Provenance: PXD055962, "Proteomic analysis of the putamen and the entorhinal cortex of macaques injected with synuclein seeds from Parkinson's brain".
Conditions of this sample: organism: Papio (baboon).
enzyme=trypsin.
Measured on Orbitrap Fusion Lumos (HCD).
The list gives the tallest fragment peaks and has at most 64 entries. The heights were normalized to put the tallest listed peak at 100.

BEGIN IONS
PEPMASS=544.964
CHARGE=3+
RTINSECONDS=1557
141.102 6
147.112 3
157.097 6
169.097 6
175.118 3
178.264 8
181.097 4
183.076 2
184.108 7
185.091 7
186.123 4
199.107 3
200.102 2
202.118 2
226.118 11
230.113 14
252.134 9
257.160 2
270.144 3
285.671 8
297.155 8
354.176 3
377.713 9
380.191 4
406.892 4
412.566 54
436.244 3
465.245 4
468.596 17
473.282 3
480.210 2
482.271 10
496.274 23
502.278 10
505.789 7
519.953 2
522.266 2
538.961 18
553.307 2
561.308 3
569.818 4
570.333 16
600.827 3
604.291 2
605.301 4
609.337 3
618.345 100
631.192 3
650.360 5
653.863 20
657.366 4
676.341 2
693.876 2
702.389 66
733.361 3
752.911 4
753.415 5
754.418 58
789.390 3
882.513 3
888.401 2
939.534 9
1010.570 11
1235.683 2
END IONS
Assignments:
  175.118 y1
  473.282 y5
  570.333 y6
  285.671 y6^2
  657.366 y7
  754.418 y8
  377.713 y8^2
  882.513 y9
  939.534 y10
  1010.570 y11
  505.789 y11^2
  569.818 y12^2
  1235.683 y13
  618.345 y13^2
  653.863 y14^2
  702.389 y15^2
  468.596 y15^3
  752.911 y16^2
  502.278 y16^3
  230.113 b3
  553.307 y6-NH3
  561.308 y12-NH3^2
  609.337 y13-H2O^2
  693.876 y15-NH3^2
  380.191 b5-H2O
  605.301 b7-H2O
  676.341 b8-H2O
  733.361 b9-H2O
  202.118 a3
  538.961 precursor-H2O^3
  141.102 int PA-CO
  157.097 int PS-CO
  169.097 int PA
  181.097 int TP-H2O
  185.091 int PS
  186.123 int GK
  199.107 int TP
  200.102 int QA
  226.118 int PQ
  252.134 int ATP-H2O
  257.160 int AGK
  270.144 int ATP
  297.155 int APQ
  354.176 int PQAG
  465.245 int PAPQA
  482.271 int PQAGK
  522.266 int PAPQAG
  753.415 y16^2 isotope
Matches:
1. GATPAPQAGKPSPGLGAR	high, 99%
Modifications: none
Molecular formula: C70H117N23O22
Calculated mass: 1631.8744 Da
Matched intensity: 80%
Cleavages seen: 13 of 17
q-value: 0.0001